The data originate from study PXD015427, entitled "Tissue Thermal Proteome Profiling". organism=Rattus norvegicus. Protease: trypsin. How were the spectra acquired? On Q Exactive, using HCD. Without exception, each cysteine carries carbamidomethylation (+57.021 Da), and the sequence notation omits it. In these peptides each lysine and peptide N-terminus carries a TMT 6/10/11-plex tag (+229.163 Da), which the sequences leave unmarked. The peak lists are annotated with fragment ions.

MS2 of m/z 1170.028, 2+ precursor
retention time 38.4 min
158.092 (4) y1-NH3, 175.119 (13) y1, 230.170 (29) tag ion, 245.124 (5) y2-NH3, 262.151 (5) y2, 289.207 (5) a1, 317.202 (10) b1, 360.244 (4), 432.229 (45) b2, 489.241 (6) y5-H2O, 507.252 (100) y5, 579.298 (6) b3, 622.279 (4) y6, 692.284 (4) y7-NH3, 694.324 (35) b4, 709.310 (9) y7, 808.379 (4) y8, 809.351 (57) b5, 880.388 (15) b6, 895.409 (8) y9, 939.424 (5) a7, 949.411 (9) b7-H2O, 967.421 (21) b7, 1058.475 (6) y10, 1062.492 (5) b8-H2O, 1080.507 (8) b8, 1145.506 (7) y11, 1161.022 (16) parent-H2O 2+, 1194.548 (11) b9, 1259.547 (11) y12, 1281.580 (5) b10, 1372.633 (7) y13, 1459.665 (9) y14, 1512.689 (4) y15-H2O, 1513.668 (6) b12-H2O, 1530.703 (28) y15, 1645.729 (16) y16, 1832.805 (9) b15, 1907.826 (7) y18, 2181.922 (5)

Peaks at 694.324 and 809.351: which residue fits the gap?
The separation is 115.027, consistent with aspartate (D) at residue mass 115.027.

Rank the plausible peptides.
SDFDDASINSYSVSDGSTSR [high]